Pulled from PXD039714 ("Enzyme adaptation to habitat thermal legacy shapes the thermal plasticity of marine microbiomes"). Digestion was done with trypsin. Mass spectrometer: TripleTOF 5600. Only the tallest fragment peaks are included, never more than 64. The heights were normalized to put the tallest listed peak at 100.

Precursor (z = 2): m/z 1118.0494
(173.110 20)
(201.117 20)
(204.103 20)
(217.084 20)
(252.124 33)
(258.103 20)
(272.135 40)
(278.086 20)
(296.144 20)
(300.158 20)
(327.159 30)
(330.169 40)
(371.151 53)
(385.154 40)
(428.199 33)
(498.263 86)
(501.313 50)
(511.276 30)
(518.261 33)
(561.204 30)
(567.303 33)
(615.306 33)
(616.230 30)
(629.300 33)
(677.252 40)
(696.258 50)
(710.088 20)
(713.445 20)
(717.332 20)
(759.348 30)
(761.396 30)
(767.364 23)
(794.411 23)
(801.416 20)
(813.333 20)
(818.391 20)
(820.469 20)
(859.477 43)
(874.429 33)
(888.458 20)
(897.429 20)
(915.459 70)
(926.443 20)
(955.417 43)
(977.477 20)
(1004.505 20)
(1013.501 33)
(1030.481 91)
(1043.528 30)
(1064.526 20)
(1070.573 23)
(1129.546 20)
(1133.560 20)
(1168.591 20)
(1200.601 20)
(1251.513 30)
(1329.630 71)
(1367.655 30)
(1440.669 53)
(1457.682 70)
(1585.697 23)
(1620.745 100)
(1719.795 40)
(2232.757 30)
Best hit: TDLVSVYQEAVDNNADLAAAR [very high]
Mass error: +1.2 ppm
Intensity explained: 36%
Cleavages seen: 12 of 20
Stretches of unproven order: T1-D2, V4-S5, N14-D16, L17-R21
Fragment ions:
| m/z | ion |
|---|---|
| 217.08 | b2 |
| 330.17 | b3 |
| 498.26 | b5-H2O |
| 501.31 | y5 |
| 801.42 | y8 |
| 888.46 | b8-H2O |
| 915.46 | y9 |
| 1030.48 | y10 |
| 1129.55 | y11 |
| 1200.60 | y12 |
| 1329.63 | y13 |
| 1440.67 | y14-NH3 |
| 1457.68 | y14 |
| 1620.75 | y15 |
| 1719.80 | y16 |